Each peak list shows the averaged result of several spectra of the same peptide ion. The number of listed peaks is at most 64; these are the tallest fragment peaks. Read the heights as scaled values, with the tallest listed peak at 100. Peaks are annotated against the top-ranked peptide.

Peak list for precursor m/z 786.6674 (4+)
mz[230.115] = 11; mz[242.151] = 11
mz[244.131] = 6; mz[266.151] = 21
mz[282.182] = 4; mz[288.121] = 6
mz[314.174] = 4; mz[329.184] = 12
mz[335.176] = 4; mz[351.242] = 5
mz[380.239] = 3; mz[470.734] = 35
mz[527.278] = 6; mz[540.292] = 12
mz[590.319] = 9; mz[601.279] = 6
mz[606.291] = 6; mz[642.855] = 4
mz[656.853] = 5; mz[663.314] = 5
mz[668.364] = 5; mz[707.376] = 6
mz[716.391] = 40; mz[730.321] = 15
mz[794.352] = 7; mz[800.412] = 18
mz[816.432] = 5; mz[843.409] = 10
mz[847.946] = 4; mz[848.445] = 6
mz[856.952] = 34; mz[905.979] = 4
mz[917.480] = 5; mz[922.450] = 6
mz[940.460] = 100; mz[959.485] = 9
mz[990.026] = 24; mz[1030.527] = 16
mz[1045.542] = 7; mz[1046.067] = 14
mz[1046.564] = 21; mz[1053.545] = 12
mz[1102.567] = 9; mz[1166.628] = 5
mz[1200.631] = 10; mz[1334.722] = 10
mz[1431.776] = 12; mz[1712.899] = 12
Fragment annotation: [(335.176, "y3 +GMK"), (601.279, "y5 +EH"), (730.321, "y6 +E"), (843.409, "y7 +I"), (940.460, "y8 +P"), (470.734, "y8(2+)"), (1053.545, "y9 +L"), (527.278, "y9(2+)"), (1166.628, "y10 +L"), (1334.722, "y12 +PA"), (1431.776, "y13 +P"), (716.391, "y13(2+)"), (816.432, "b7"), (917.480, "b8 +T"), (1045.542, "b9 +Q"), (1102.567, "b10 +G"), (656.853, "b12(2+) +PI"), (707.376, "b13(2+) +T"), (800.412, "b15(2+) +GE"), (1712.899, "b16 +L"), (856.952, "b16(2+)"), (1046.067, "b20(2+)"), (922.450, "y8-H2O"), (847.946, "b16-H2O(2+)"), (230.115, "int. TQ"), (266.151, "int. PPA"), (282.182, "int. PAL"), (288.121, "int. TGE"), (606.291, "int. PIEEH"), (663.314, "int. PIEEHG"), (848.445, "b16-H2O(2+) M+1"), (1046.564, "b20(2+) M+1")]
Interpretation: KKEGMELTQGPITGELPPALLPIEEHGMK
Reliability: 0.99
Chemical formula: C139H231N35O43S2 | Theoretical neutral mass: 3142.6406 Da | Intensity explained: 76% | Bonds covered: 16 of 28 | Residues the ladder does not order: K1-L7, P11-I12, G14-E15, P18-A19, E25-H26, G27-K29

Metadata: Origin (species): Escherichia coli. Frag. method: HCD.